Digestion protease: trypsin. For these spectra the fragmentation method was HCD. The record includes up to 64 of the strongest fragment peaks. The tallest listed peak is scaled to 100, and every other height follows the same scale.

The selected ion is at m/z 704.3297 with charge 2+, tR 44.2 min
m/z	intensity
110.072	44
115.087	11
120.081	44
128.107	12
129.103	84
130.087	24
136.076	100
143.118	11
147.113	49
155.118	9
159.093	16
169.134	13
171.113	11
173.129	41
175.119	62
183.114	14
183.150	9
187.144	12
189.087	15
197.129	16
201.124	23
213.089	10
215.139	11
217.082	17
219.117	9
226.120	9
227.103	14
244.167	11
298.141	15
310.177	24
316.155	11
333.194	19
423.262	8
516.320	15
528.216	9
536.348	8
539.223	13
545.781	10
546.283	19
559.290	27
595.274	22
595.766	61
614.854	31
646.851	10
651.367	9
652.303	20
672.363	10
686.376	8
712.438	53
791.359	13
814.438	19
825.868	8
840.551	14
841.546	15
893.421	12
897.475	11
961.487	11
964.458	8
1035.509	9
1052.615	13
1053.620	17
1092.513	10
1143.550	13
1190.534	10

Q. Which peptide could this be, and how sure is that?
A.
1. VTDMM(ox)YDLIYK	90%
2. VTDM(ox)MYDLIYK	5%

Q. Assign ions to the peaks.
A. y1-H2O (129.103) | y1-NH3 (130.087) | Y immonium (136.076) | y1 (147.113) | a2 (173.129) | b2-H2O (183.114) | b2 (201.124) | b3-H2O (298.141) | y2 (310.177) | b3 (316.155) | y3 (423.262) | y4 (536.348) | internal M(ox)YDL (539.223) | y9-H2O 2+ (595.274) | y9-NH3 2+ (595.766) | y6 (814.438) | y7-CH4SO (897.475) | y8 (1092.513) | y9-CH4SO (1143.550)